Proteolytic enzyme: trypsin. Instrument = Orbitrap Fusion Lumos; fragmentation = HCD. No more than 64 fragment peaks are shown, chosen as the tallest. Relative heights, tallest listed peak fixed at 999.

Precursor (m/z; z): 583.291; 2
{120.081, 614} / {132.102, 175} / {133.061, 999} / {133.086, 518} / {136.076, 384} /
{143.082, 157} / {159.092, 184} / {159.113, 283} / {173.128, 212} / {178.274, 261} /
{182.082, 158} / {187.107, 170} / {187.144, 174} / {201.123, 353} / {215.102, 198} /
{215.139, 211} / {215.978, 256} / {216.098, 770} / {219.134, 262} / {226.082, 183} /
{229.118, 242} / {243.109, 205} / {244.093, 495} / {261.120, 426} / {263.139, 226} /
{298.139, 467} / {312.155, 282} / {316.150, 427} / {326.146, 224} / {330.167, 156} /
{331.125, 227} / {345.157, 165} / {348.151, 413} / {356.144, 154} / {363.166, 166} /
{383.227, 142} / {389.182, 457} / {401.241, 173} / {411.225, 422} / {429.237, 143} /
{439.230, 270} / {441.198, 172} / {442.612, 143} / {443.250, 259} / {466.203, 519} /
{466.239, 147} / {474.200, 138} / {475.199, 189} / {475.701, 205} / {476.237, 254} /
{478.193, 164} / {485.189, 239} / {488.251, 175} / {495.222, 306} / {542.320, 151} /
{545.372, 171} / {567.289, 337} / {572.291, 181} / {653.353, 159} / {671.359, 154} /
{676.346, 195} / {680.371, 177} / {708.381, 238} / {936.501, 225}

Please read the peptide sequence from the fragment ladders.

With m/z 583.291 and charge 2+, the precursor has a neutral mass of 1164.567 Da.

The y ladder begins at 19.018 (water plus a proton) and is read from the C-terminus:
y1 133.061: +114.043 = N
y2 261.120: +128.059 = Q
y3 348.151: +87.031 = S
y4 495.222: +147.071 = F
The gap from the last y ion to the whole peptide (MH+) is 670.35, which corresponds to a gap of unknown composition

We read the b series from the N-terminus, starting from a proton (1.007):
b2 215.102: +214.095 = a gap, perhaps D + V
b3 316.150: +101.048 = T
b4 429.237: +113.087 = L/I
b5 542.320: +113.083 = L/I
b6 671.359: +129.039 = E

Together the steps give {214.095}TLLEFSQN, with each open stretch written as its mass. L is written for L/I.

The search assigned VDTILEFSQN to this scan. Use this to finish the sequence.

VD accounts for the 214.095 gap (calc. 214.095).
Total: 1164.566 Da calculated, 1164.567 Da from the precursor.

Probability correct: 0.99
Assigned peaks: 133.061 [y(1)]; 120.081 [imm. F]; 244.093 [y(2)-NH3]; 298.139 [b(3)-H2O]; 316.150 [b(3)]; 261.120 [y(2)]; 411.225 [b(4)-H2O]; 348.151 [y(3)]; 495.222 [y(4)]; 312.155 [int. DTI-H2O]; 443.250 [int. DTIL]; 331.125 [y(3)-NH3]; 243.109 [y(2)-H2O]; 215.102 [b(2)]; 401.241 [a(4)]; 187.107 [a(2)]; 363.166 [int. FSQ]; 345.157 [int. FSQ-H2O]; 478.193 [y(4)-NH3]; 653.353 [b(6)-H2O]; 330.167 [int. DTI]; 671.359 [b(6)]; 542.320 [b(5)]; 429.237 [b(4)]